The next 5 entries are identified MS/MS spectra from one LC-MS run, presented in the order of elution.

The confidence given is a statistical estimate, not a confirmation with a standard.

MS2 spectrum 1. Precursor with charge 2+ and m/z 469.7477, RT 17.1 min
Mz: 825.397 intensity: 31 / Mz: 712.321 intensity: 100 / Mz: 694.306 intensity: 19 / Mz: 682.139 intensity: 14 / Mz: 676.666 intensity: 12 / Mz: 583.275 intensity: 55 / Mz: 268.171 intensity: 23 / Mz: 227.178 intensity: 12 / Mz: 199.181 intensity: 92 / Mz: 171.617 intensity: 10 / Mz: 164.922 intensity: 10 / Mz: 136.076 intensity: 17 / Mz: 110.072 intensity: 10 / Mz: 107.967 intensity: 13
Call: LLEGEESR[Label:13C(6)]
Probability: 0.99
Alternative assignments: n/a
Precursor error: -0.4 ppm
Ion assignments: 199.181 a2, 227.178 b2, 268.171 y2, 583.275 y5, 694.306 y6-H2O, 712.321 y6, 825.397 y7

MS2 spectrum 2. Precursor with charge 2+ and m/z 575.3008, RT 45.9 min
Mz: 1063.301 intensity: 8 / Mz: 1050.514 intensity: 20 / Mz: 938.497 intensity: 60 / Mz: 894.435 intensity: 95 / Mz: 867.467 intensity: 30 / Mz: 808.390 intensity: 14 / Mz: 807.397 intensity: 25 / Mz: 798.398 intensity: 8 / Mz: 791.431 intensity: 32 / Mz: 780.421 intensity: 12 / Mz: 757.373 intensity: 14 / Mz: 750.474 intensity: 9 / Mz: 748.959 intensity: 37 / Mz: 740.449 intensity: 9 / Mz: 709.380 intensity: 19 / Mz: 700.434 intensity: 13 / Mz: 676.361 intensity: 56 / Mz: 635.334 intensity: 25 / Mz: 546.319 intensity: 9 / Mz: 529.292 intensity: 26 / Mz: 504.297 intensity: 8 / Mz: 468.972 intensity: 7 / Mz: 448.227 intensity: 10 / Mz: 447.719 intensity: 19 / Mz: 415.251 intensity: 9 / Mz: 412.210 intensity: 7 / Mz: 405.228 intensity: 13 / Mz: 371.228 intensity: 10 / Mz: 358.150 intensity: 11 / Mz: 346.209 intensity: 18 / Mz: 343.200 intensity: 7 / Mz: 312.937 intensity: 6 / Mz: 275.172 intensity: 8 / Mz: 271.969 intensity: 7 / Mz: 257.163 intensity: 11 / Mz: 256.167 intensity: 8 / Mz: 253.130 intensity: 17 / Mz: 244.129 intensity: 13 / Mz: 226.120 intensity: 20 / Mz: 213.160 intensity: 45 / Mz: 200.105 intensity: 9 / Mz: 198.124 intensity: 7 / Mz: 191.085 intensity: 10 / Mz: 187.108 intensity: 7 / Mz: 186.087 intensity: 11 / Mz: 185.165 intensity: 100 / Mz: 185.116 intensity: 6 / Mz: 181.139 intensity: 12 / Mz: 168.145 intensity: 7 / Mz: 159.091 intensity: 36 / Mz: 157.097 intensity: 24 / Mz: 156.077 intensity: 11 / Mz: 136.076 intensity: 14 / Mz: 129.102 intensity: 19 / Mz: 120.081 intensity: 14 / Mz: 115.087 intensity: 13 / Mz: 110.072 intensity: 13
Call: VGVSMFNR[Label:13C(6)]PH
Probability: 0.99
Alternative assignments: n/a
Precursor error: +1.2 ppm
Protein's organism: Homo sapiens
Ion assignments: 110.072 immonium H, 120.081 immonium F, 129.102 a2, 156.077 y1, 157.097 b2, 226.120 int. GVS-H2O, 244.129 int. GVS, 253.130 y2, 256.167 b3, 343.200 b4, 415.251 y3, 447.719 y7^2, 529.292 y4, 676.361 y5, 807.397 y6, 894.435 y7, 1050.514 y9

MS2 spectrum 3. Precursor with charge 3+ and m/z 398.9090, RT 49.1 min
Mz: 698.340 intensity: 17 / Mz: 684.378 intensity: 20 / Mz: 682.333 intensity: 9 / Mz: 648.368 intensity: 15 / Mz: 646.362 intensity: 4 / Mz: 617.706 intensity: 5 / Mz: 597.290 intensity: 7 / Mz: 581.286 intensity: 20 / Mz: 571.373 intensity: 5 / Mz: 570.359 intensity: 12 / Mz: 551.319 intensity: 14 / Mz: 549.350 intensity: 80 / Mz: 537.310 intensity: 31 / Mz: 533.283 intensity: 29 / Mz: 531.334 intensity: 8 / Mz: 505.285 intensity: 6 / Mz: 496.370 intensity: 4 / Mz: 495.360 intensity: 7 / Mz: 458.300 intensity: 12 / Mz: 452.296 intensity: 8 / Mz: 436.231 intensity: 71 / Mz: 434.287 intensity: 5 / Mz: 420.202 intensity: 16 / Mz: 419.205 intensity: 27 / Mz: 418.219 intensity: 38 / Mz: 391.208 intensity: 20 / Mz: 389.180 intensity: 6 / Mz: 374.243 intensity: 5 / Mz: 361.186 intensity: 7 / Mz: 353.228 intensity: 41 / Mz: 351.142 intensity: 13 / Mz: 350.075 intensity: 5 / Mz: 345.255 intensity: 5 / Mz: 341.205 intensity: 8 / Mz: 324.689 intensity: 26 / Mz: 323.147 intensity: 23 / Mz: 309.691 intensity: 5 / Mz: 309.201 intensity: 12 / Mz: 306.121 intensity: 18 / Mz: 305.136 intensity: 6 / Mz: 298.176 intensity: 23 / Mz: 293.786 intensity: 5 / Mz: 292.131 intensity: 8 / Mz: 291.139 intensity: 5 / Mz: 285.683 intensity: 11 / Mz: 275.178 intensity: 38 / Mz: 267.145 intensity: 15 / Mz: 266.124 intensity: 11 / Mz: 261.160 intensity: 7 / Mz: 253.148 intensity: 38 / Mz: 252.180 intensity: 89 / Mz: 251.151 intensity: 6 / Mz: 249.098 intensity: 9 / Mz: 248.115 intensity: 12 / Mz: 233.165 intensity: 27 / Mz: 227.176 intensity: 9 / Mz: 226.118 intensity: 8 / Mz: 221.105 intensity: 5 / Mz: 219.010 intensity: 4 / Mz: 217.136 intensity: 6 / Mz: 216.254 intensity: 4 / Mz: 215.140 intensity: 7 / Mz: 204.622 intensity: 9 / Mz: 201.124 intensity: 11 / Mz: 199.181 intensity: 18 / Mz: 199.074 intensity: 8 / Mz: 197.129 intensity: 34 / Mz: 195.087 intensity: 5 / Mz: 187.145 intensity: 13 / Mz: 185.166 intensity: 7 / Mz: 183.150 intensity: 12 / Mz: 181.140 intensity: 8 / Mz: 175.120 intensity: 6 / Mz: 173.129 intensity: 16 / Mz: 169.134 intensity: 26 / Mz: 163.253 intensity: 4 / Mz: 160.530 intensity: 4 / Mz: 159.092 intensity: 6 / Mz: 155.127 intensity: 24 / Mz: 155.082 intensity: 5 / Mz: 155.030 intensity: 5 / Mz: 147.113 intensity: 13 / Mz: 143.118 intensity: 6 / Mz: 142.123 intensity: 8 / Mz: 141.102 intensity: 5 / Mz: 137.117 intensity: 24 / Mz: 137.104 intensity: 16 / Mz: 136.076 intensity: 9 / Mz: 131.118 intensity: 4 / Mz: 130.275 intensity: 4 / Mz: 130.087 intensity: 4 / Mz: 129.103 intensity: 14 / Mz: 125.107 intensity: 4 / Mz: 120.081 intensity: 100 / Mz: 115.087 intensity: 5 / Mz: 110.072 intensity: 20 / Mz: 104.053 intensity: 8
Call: QHGIPIPVTPK[Label:13C(6)15N(2)]
Probability: 0.99
Alternative assignments: n/a
Precursor error: +3.3 ppm
Protein's organism: Homo sapiens
Ion assignments: 110.072 immonium H, 137.117 y1-H2O, 155.127 y1, 248.115 b2-H2O, 249.098 b2-NH3, 252.180 y2, 266.124 b2, 267.145 b5^2, 275.178 y5^2, 298.176 int. PVT, 305.136 b3-H2O, 306.121 b3-NH3, 323.147 b3, 353.228 y3, 418.219 b4-H2O, 419.205 b4-NH3, 434.287 y4-H2O, 436.231 b4, 452.296 y4, 505.285 a5, 531.334 y5-H2O, 533.283 b5, 549.350 y5, 646.362 b6

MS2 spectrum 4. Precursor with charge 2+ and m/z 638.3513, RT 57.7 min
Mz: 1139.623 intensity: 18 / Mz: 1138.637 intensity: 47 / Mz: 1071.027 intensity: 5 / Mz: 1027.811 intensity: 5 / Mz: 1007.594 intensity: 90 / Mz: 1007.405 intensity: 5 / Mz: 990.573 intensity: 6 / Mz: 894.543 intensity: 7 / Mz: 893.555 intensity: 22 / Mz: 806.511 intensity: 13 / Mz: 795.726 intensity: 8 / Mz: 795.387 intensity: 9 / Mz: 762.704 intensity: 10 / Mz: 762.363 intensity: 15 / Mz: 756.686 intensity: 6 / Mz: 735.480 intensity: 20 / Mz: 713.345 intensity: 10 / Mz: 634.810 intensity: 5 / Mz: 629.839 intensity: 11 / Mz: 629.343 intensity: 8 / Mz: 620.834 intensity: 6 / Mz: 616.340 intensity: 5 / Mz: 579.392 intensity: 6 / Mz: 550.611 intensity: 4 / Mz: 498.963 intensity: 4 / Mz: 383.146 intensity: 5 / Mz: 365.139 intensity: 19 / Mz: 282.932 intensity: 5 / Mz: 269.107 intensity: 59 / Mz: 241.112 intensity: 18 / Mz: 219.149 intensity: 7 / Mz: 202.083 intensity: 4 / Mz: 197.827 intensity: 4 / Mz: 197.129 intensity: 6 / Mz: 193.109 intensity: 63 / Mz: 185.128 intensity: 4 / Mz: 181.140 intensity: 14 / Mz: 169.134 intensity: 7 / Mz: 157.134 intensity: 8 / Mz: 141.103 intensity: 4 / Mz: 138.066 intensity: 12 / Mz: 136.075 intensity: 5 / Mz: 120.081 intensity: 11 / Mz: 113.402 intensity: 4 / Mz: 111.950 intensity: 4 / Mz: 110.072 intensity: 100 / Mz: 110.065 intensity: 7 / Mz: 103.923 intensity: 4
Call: HMNSAGVLATLR[Label:13C(6)]
Probability: 0.99
Alternative assignments: n/a
Precursor error: +1.5 ppm
Protein's organism: Homo sapiens
Ion assignments: 110.072 immonium H, 157.134 int. LA-CO, 181.140 y1, 185.128 int. LA, 202.083 int. NS, 241.112 a2, 269.107 b2, 365.139 b3-H2O, 383.146 b3, 579.392 y5, 629.343 prec-H2O^2, 629.839 prec-NH3^2, 735.480 y7, 806.511 y8, 893.555 y9, 990.573 y10-NH3, 1007.594 y10, 1138.637 y11

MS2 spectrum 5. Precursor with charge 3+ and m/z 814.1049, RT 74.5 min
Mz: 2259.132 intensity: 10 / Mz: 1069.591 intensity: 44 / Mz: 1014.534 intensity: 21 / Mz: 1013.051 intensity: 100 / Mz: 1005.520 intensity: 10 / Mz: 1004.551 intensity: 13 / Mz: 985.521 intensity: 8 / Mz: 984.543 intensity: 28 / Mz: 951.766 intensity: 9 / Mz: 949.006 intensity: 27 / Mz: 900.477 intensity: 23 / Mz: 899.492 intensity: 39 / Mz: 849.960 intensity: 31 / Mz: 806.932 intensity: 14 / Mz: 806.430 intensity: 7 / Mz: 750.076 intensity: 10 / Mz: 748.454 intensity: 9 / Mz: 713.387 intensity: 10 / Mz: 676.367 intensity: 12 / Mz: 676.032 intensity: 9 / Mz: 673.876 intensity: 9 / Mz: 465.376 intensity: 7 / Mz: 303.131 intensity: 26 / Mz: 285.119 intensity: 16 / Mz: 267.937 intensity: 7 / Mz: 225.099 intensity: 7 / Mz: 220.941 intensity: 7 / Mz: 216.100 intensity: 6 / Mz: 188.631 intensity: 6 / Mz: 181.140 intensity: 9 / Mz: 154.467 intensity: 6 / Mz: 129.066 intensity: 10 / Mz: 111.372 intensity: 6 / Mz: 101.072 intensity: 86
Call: SSQIGAVVSHQSSVIPDR[Label:13C(6)]EYLR[Label:13C(6)]
Probability: 0.90
Alternative assignments: n/a
Precursor error: +0.8 ppm
Protein's organism: Homo sapiens
Ion assignments: 101.072 immonium Q, 129.066 int. GA, 181.140 y1, 216.100 int. SQ, 225.099 int. SH, 285.119 b3-H2O, 303.131 b3, 673.876 y11^2, 748.454 y5, 806.430 y13^2, 849.960 y14^2, 899.492 y15^2, 949.006 y16^2, 984.543 y17^2, 1004.551 y18-NH3^2, 1013.051 y18^2, 1069.591 y19^2

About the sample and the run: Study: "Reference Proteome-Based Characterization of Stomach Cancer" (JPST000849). Material from Homo sapiens was analysed. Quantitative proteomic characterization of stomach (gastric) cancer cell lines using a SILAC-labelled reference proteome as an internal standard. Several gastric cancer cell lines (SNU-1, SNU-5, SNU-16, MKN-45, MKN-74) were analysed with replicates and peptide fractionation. Conditions of this sample: strain: SNU-1; material: cells; health: stomach cancer; fraction: fraction 7. Protease: trypsin. Spectra were acquired by HCD fragmentation; the instrument was Q Exactive.